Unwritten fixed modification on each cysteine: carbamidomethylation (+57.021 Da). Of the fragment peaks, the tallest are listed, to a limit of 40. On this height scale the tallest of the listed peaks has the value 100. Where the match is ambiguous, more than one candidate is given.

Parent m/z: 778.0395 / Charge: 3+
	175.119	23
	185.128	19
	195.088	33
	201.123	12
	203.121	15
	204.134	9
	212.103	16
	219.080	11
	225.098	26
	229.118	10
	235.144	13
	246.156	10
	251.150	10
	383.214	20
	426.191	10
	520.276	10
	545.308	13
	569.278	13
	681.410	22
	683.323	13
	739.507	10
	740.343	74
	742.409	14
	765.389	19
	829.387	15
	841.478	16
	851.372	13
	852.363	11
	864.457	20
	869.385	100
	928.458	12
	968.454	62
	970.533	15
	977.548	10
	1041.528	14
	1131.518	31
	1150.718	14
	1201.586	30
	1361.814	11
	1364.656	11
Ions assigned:
mz,ion
175.119,y1
185.128,b2
201.123,internal LS
229.118,internal VE
246.156,y2
383.214,y3
426.191,y8-H2O++
569.278,y5
683.323,y6
740.343,y7
742.409,b8
841.478,b9
851.372,y8-H2O
852.363,y8-NH3
869.385,y8
968.454,y9
1131.518,y10
1201.586,b12
1364.656,b13
Potential peptides:
- ALSGEKGVVECAYVEGNGEHAR: 0.99
Modified residues: only the fixed ones; Molecular formula: C97H154N30O35S; Theoretical neutral mass: 2331.0914 Da; Error: +2.3 ppm; Cleavages seen: 12 of 21; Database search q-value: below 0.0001; Protein match: Malate dehydrogenase (mdh, B6EL39); Taxon: Aliivibrio salmonicida

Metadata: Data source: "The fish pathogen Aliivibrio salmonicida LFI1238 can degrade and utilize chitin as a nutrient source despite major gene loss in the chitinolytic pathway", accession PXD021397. The sample is from Aliivibrio salmonicida LFI1238. Sample conditions: strain: LFI1238; medium: minimal medium with 1% beta-chitin as sole carbon source; time: mid-exponential phase. Proteolytic enzyme: trypsin. Precursors were fragmented using HCD; instrument: Q Exactive.